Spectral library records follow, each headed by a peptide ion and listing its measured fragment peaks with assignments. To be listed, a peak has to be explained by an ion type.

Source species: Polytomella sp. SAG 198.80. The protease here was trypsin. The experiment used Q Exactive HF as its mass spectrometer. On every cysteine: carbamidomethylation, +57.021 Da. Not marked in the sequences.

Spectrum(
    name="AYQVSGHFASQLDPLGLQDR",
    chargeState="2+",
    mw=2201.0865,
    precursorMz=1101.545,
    mz_values=np.array([175.118,363.164,418.199,588.305,624.325,701.386,715.344,743.343,781.414,798.441,862.413,890.408,913.462,961.437,1026.536,1241.639,1312.669,1404.635,1459.745,1653.811,1740.849]),
    intensity_values=np.array([1,3,1,3,1,1,9,7,5,100,6,10,4,6,7,22,39,24,40,14,29]),
    ann=["y1","b3","y3","y5","int PLGLQD","y6","a7","b7","y7-NH3","y7","y16-NH3++","b8","y8","b9","y9","y11","y12","b13","y13","y15","y16"]
)
ID confidence: 99%

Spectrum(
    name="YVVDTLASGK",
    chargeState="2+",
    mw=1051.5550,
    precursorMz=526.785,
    mz_values=np.array([136.076,204.134,235.144,263.139,286.176,291.166,298.138,312.154,316.151,330.166,344.193,362.203,429.235,475.289,558.323,576.334,673.352,691.361,772.419,790.429,889.498]),
    intensity_values=np.array([20,2,36,9,1,14,2,3,7,3,1,15,2,7,2,22,4,32,5,100,11]),
    ann=["Imm-Y","y2","a2","b2","int TLA","y3","int VDT-H2O","int DTL-H2O","int VDT","int DTL","b3-H2O","b3","int VDTL","y5","y6-H2O","y6","b6-H2O","b6","y8-H2O","y8","y9"]
)
ID confidence: 99%

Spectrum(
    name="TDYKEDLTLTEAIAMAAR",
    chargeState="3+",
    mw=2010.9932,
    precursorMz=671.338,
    mz_values=np.array([136.075,175.118,197.128,215.139,231.096,317.192,448.233,459.206,490.228,519.271,581.782,590.782,632.356,637.286,646.308,703.389,752.314,832.433,837.396,847.382,865.393,933.476,948.421,966.432,1061.503]),
    intensity_values=np.array([9,9,5,4,5,6,32,4,4,100,14,9,83,14,4,89,31,72,11,11,42,82,62,66,25]),
    ann=["Imm-Y","y1","int LT-H2O","int LT","int TE","y3","y4","int EDLT","b4-H2O","y5","b10-H2O++","b10++","y6","b5","b11-H2O++","y7","b6","y8","a7","b7-H2O","b7","y9","b8-H2O","b8","b9-H2O"]
)
ID confidence: 99%

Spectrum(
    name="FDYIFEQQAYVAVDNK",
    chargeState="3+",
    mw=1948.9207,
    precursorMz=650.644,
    mz_values=np.array([101.071,120.080,129.102,136.075,143.117,147.112,171.111,244.129,251.101,257.122,261.154,263.101,263.136,277.116,279.096,286.140,334.173,376.178,392.179,424.222,426.162,475.246,511.248,539.248,546.286,559.272,645.355,808.410,879.446]),
    intensity_values=np.array([4,22,15,31,5,8,5,5,5,6,19,15,5,12,6,5,11,24,10,6,52,21,21,23,83,10,66,100,37]),
    ann=["Imm-Q","Imm-F","y1-H2O","Imm-Y","int VA-CO","y1","int VA","y2-NH3","int DY-CO","int QQ","y2","b2","int YV","int FE","int DY","int AVD","int AYV","y3","int DYI","int YIF","b3","y4","a4","b4","y5","y10-H2O++","y6","y7","y8"]
)
ID confidence: 99%

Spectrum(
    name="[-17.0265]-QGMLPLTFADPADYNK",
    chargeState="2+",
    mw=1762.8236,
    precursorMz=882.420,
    mz_values=np.array([183.149,211.144,215.139,261.156,284.123,294.181,300.100,312.191,324.228,385.190,399.150,413.185,424.219,447.188,510.237,530.294,539.246,610.276,645.323,667.320,690.310,707.334,822.360,893.397,1040.461,1141.515,1254.592,1351.647]),
    intensity_values=np.array([6,6,1,3,4,8,4,7,3,8,2,12,8,3,5,1,9,2,9,4,9,100,20,23,30,45,16,27]),
    ann=["int LP-CO","int LP","int LT","y2","int ADP","int PLT-H2O","b3","int PLT","int LPL","a4","int DPAD","b4","y3","int PADY","b5","int PLTFA","y4","y5","int PLTFAD","y12-H2O++","y6-NH3","y6","y7","y8","y9","y10","y11","y12"]
)
ID confidence: 99%